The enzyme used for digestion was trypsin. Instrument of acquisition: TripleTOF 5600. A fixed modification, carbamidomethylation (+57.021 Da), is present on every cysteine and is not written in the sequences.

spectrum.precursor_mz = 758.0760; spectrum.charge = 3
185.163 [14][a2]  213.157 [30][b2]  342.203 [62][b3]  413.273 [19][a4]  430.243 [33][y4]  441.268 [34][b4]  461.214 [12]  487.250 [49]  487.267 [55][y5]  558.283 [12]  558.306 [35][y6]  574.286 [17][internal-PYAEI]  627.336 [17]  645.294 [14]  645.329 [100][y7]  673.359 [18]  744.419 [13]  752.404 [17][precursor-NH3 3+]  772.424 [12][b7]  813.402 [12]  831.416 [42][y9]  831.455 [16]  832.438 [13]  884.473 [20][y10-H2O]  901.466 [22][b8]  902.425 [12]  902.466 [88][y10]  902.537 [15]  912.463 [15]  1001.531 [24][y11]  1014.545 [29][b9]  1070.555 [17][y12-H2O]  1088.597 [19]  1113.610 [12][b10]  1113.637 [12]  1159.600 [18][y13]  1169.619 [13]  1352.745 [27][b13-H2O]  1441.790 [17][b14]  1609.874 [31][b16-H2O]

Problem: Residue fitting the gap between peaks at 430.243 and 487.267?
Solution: The spacing comes out at 57.024. That corresponds to glycine (G), residue mass 57.021.

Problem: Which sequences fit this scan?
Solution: IVEVPYAEIVASVASVSAGPGTR (very high)

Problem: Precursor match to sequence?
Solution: With a calculated m/z of 758.0776, the error comes to -2.2 ppm.

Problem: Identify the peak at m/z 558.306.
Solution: That's y6 at m/z 558.306, in other words the last 6 residues (AGPGTR), charge 1+.